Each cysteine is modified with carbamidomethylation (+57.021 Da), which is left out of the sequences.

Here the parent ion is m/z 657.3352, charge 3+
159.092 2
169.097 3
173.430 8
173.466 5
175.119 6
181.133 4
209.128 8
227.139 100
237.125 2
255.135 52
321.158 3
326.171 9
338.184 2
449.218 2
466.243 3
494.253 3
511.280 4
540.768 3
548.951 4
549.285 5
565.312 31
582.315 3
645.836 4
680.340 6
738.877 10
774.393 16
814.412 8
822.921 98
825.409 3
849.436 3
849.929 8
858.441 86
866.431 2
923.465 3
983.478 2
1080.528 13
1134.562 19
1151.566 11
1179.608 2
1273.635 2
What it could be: {"[Delta:H(2)C(2)]-EVAPAWRPNGSVDVQYR": 0.90}
Modified residues: an acetaldehyde adduct on the N-terminus
Calculated monoisotopic mass: 1968.9806 Da
Explained intensity: 88%
Species: Fusobacterium nucleatum
Order taken from the database: E1-V2, P8-N9, S11-V12
What each peak is: W immonium (159.092), int AP (169.097), y1 (175.119), a2 (227.139), b2-H2O (237.125), b2 (255.135), y2-NH3 (321.158), b3 (326.171), y2 (338.184), y3-NH3 (449.218), y3 (466.243), int PAWR (511.280), y14 3+ (548.951), y14 3+ isotope (549.285), y4 (565.312), b12 2+ (645.836), b6 (680.340), y12 2+ (738.877), y13 2+ (774.393), y14-NH3 2+ (814.412), y14 2+ (822.921), y15-H2O 2+ (849.436), y15-NH3 2+ (849.929), y15 2+ (858.441), y7 (866.431), y8 (923.465), y10 (1134.562), b12-NH3 (1273.635)

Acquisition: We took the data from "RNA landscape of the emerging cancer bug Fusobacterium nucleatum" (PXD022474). Sample organism: Fusobacterium nucleatum subsp. nucleatum ATCC 23726. Proteins alkylated, acetone precipitated and trypsin digested; peptides desalted and analysed by nano LC-MS/MS on an Orbitrap Fusion with PicoView ion source. Recorded for this sample: strain: ATCC 23726. The sample was digested using trypsin. MS instrument: Orbitrap Fusion | fragmentation: HCD.